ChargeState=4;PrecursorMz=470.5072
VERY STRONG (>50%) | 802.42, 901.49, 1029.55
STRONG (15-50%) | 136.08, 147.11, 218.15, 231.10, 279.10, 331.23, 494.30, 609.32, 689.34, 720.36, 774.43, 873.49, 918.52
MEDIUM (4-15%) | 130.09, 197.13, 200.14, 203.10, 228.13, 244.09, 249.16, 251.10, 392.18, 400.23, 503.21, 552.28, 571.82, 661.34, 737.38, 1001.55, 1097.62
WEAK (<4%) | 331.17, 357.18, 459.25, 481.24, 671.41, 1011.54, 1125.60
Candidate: TEIHAHLVQLQDYLAK
Match confidence: 99%
Elemental formula: C85H135N23O25
Calculated mass: 1877.9999 Da
Precursor error: -0.1 ppm
Intensity explained: 93%
Bond coverage: 13 of 15
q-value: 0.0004
Observed mass: 1878.000 Da
Order not shown by the fragments: T1-E2, I3-H4
What each peak is: b9 at 1029.55 | b8 at 901.49 | b7 at 802.42 | b6 at 689.34 | y5 at 609.32 | y2 at 218.15 | immonium Y at 136.08 | a7 at 774.43 | y6-NH3 at 720.36 | a8 at 873.49 | y3 at 331.23 | y1 at 147.11 | y4 at 494.30 | int DY at 279.10 | b2 at 231.10 | a9 at 1001.55 | y1-NH3 at 130.09 | int DY-CO at 251.10 | a2 at 203.10 | int DYL at 392.18 | y6 at 737.38 | b10++ at 571.82 | a6 at 661.34 | y2-H2O at 200.14 | b5 at 552.28 | int VQ at 228.13 | int QD at 244.09 | int LQD at 357.18 | b9-H2O at 1011.54 | b4 at 481.24 | int IHAH at 459.25 | b10-NH3 at 1125.60

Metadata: Species of origin: Nematostella vectensis. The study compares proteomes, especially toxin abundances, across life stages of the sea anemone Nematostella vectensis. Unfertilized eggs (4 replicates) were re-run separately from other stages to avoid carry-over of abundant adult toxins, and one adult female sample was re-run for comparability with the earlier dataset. Proteolysis was carried out with trypsin. Spectra from Q Exactive. Where isotope peaks gave a fragment's charge, it was converted to its singly charged m/z.